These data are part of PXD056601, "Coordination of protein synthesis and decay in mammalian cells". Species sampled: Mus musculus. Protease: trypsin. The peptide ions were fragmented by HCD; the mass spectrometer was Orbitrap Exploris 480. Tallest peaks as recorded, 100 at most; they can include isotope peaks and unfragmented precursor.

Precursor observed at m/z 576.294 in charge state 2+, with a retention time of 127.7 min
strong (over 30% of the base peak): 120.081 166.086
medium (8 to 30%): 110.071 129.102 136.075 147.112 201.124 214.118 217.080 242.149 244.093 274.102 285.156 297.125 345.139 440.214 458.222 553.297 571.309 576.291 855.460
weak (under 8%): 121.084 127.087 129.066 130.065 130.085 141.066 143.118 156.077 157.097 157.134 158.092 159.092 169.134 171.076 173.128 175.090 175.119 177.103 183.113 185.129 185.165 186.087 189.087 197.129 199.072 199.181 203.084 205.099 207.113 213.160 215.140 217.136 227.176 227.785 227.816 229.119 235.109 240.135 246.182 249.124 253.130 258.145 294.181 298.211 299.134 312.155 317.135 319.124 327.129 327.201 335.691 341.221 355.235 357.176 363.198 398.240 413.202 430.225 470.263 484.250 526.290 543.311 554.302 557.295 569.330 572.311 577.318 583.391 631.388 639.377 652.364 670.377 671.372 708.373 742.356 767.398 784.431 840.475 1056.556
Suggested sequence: TDGALLVNAMF
Assignment confidence: very high, 99%
PTMs: none
Chemical formula: C51H82N12O16S
Share of listed intensity explained: 64%
Bond coverage: 9 of 10
Protein match: Serpin H1 (Serpinh1, P19324)
Taxon: Mus musculus
Observed mass: 1150.573 Da
Order not fixed by the main ion series: T1-D2
Fragment annotation:
mz,ion
120.081,immonium F
166.086,y1
571.309,b6
458.222,b5
345.139,b4
285.156,int(VNA)
553.297,b6-H2O
274.102,b3
576.291,precursor^2
214.118,int(VN)
297.125,y2
440.214,b5-H2O
242.149,int(GAL)
244.093,int(DGA)
217.080,b2
855.460,b9
186.087,int(NA)
670.377,b7
227.176,int(LL)
357.176,int(DGAL)
327.129,b4-H2O
121.084,immonium F+i
158.092,int(NA-CO)
355.235,int(GALL)
175.090,int(AM-CO)
157.134,int(AL-CO)
199.181,int(LL-CO)
189.087,a2
185.129,int(AL)
203.084,int(AM)
398.240,int(LVNA)
543.311,a6
185.165,int(LV-CO)
327.201,int(LVN)
430.225,a5
784.431,b8
213.160,int(LV)
129.066,int(GA)
652.364,b7-H2O
298.211,int(ALL)
199.072,b2-H2O
554.302,b6-H2O+i
572.311,b6+i
767.398,b8-NH3